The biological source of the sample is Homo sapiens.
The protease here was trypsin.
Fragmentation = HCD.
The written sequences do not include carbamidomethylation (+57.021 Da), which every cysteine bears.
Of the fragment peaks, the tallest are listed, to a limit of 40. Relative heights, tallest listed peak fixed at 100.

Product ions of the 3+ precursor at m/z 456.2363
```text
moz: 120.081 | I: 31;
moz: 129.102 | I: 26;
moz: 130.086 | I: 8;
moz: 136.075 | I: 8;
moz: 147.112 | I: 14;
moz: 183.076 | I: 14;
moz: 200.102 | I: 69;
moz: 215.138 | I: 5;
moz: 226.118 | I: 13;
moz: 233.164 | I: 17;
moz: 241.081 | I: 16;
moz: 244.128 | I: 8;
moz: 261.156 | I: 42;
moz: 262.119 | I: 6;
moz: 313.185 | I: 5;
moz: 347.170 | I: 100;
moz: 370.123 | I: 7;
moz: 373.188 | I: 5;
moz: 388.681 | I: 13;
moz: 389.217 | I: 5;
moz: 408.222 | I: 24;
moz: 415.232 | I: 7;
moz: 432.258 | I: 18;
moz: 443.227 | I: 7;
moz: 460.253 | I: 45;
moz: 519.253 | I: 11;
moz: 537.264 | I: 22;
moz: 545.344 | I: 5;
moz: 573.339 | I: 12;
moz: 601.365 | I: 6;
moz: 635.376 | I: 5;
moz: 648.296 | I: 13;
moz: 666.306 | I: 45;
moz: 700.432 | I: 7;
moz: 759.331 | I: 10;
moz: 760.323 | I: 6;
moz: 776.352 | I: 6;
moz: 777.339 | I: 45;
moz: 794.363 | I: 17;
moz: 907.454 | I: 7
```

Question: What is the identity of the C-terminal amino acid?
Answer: K, that is, lysine.

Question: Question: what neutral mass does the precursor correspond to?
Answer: A neutral mass of 1365.687 Da follows from (m/z − 1.00728) × 3.

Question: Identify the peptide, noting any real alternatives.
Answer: AQFLIQEEFNK (near certain, 99%)

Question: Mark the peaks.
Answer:
  147.112 y(1)+
  261.156 y(2)+
  408.222 y(3)+
  537.264 y(4)+
  666.306 y(5)+
  794.363 y(6)+
  907.454 y(7)+
  200.102 b(2)+
  347.170 b(3)+
  460.253 b(4)+
  573.339 b(5)+
  129.102 y(1)-H2O+
  130.086 y(1)-NH3+
  244.128 y(2)-NH3+
  519.253 y(4)-H2O+
  648.296 y(5)-H2O+
  776.352 y(6)-H2O+
  777.339 y(6)-NH3+
  388.681 y(6)-H2O++
  183.076 b(2)-NH3+
  443.227 b(4)-NH3+
  432.258 a(4)+
  545.344 a(5)+
  262.119 FN internal
  389.217 QFL internal
  120.081 Imm-F

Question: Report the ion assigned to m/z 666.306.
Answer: mz=666.306; ion=y(5)+; description=the last 5 residues (EEFNK), charge 1+

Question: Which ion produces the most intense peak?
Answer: At m/z 347.170 the ion is b(3)+, which denotes the first 3 residues (AQF), charge 1+.

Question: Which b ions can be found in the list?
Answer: b2, b3, b4 and b5.